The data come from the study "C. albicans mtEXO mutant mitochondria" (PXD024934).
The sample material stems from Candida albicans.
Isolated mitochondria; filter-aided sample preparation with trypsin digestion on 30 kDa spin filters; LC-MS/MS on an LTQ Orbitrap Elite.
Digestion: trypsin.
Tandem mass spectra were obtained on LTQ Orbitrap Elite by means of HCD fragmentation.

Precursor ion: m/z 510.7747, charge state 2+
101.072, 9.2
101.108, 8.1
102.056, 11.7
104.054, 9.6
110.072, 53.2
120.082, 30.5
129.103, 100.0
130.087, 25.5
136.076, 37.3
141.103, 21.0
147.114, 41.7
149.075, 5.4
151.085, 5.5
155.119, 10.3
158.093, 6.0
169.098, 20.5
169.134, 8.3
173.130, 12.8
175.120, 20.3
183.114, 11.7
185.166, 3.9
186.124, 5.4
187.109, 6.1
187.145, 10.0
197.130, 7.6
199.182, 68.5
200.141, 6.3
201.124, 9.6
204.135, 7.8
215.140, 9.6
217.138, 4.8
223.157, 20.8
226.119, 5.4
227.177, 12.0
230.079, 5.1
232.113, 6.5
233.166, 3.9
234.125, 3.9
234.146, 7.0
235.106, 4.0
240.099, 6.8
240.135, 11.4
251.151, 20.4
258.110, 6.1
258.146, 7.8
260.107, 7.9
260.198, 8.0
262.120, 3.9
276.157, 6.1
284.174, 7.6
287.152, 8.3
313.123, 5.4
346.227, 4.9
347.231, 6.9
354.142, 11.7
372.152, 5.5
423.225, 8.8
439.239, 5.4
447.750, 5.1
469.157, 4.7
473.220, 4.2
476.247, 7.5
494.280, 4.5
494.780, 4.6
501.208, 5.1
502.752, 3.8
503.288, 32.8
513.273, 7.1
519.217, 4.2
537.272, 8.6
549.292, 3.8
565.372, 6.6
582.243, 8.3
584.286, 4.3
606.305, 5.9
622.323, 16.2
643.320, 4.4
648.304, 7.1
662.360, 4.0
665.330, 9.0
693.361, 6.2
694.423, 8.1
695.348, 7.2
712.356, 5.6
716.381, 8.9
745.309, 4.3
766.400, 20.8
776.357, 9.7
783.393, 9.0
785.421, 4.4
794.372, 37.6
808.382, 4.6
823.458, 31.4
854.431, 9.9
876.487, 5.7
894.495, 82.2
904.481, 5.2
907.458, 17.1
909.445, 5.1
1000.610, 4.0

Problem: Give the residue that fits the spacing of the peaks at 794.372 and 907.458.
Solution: Here the gap is 113.086, a match for leucine or isoleucine (L/I) with its residue mass of 113.084.

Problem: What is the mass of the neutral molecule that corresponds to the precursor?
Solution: Using (m/z − 1.00728) × 2, the mass is 1019.535 Da.

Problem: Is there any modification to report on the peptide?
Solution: Nope.

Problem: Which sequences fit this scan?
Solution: IIEQNFEK
Conf.: very strong, 99%

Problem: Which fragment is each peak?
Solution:
  101.072 immonium Q
  101.108 immonium K
  102.056 immonium E
  120.082 immonium F
  129.103 y1-H2O
  130.087 y1-NH3
  147.114 y1
  199.182 a2
  227.177 b2
  258.146 y2-H2O
  276.157 y2
  354.142 int. EQN-H2O
  372.152 int. EQN
  423.225 y3
  537.272 y4
  648.304 y5-NH3
  665.330 y5
  776.357 y6-H2O
  794.372 y6
  907.458 y7
Likely also present: APAAYSDLSK (2+, m/z 511.76): b2 169.098, y2 234.146, b3 240.135, y3 347.231, y5 549.292, y6 712.356, y7 783.393, y8 854.431